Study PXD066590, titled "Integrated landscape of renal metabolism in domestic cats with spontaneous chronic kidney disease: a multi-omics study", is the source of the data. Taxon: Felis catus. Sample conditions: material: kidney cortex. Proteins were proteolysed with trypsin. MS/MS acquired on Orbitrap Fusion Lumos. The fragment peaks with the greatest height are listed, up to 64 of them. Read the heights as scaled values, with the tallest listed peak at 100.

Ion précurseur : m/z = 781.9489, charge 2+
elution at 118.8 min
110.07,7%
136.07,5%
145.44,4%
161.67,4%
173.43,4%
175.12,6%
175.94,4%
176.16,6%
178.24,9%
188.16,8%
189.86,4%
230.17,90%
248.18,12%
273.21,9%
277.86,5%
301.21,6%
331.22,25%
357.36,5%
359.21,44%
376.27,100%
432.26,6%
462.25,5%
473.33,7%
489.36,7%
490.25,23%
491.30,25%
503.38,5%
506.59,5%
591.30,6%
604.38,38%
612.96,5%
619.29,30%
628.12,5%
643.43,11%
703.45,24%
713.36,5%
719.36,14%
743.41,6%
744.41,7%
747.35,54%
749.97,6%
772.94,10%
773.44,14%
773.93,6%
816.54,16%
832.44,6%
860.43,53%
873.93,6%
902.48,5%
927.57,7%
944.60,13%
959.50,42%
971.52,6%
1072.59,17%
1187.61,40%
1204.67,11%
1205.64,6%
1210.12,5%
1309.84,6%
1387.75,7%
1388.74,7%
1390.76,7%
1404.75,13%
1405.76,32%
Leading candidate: (tmt)-EMEQLVLDK(tmt)
Posterior probability: 0.99
Chemical formula: C63[13C]8H121N13[15N]2O21S
Mass error: +2.6 ppm
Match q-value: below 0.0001
Protein: BSD domain-containing protein (SYAP1, A0ABI7W1V5)
Position in protein: 316-324
Species: Felis catus
Neutral mass: 1561.883 Da
Stretches of unproven order: none
Peak identities:
tag ion	230.17
a1	331.22
b1	359.21
y1	376.27
a2	462.25
b2	490.25
y2	491.30
a3	591.30
y3	604.38
b3	619.29
y4	703.45
a4	719.36
b4	747.35
prec-H2O²⁺	772.94
prec-H2O²⁺ M+1	773.44
y5	816.54
a5	832.44
b5	860.43
y6-NH3	927.57
y6	944.60
b6	959.50
b7	1072.59
b8	1187.61
y8	1204.67